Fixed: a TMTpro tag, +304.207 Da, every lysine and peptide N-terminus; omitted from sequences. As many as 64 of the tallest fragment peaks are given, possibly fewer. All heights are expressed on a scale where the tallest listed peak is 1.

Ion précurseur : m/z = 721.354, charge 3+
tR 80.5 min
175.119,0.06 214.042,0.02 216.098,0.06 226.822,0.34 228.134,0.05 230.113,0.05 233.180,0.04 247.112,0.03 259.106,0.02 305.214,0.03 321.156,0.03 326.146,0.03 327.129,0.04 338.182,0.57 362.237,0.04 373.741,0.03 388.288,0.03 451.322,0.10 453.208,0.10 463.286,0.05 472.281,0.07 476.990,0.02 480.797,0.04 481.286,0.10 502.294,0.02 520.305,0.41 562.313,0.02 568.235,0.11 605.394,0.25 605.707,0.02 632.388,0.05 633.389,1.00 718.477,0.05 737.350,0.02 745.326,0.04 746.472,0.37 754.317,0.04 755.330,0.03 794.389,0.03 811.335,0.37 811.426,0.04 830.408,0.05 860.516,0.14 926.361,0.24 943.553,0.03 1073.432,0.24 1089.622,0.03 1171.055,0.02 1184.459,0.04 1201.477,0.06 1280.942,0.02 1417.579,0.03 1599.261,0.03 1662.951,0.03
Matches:
* GTGLLNTQFDGWDDYR: very strong, 99%
Modified residues: only the fixed ones
Theoretical neutral mass: 2161.0401 Da
Matched intensity: 76%
Backbone bonds with an ion: 14 of 15
Protein: Large ribosomal subunit assembly factor BipA (typA, Q6MRF0)
Residues: 463-478
Species: Bdellovibrio bacteriovorus
Residues whose order the peaks leave open: T7-Q8
Annotated peaks: 175.119 y1 | 338.182 y2 | 453.208 y3 | 568.235 y4 | 754.317 y5 | 811.335 y6 | 926.361 y7 | 1073.432 y8 | 362.237 b1 | 463.286 b2 | 520.305 b3 | 633.389 b4 | 746.472 b5 | 860.516 b6 | 1089.622 b8 | 321.156 y2-NH3 | 1184.459 y9-NH3 | 502.294 b3-H2O | 943.553 b7-H2O | 605.394 a4 | 718.477 a5 | 216.098 int NT | 228.134 int LN | 230.113 int TQ | 305.214 cleaved tag

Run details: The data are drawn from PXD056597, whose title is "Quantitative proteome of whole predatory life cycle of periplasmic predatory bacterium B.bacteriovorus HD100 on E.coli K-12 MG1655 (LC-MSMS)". Sample from Bdellovibrio bacteriovorus HD100. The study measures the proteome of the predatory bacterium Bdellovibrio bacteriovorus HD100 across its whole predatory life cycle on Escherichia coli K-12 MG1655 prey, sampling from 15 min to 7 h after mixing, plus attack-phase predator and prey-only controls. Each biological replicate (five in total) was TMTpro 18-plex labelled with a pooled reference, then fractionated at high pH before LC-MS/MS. Sample details: strain: HD100 and K-12 MG1655; material: cell pellet; genotype: wild type; medium: Ca/HEPES buffer. Protease for the digest: trypsin. The spectra were recorded on Orbitrap Fusion Lumos.